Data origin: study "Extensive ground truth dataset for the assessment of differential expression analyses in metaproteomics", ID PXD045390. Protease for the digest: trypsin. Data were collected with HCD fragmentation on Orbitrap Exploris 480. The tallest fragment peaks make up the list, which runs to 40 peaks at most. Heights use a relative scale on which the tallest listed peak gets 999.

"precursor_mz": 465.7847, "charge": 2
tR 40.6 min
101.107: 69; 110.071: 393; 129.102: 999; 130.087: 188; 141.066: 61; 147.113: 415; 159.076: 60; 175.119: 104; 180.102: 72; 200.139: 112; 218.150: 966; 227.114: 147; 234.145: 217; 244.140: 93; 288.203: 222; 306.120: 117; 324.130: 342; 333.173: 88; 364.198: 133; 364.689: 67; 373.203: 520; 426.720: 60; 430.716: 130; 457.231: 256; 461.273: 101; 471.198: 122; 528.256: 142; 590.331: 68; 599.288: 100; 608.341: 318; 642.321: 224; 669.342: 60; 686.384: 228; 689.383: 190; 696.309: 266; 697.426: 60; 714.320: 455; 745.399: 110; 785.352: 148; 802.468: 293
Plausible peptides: {"KLENLVSK": 0.98}
Calculated monoisotopic mass: 929.5546 Da
Precursor mass error: +0.3 ppm
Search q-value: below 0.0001
Observed mass: 929.555 Da
Marked peaks: 101.11 a1, 129.10 y1-H2O, 130.09 y1-NH3, 147.11 y1, 234.15 y2, 689.38 y6, 697.43 b6, 802.47 y7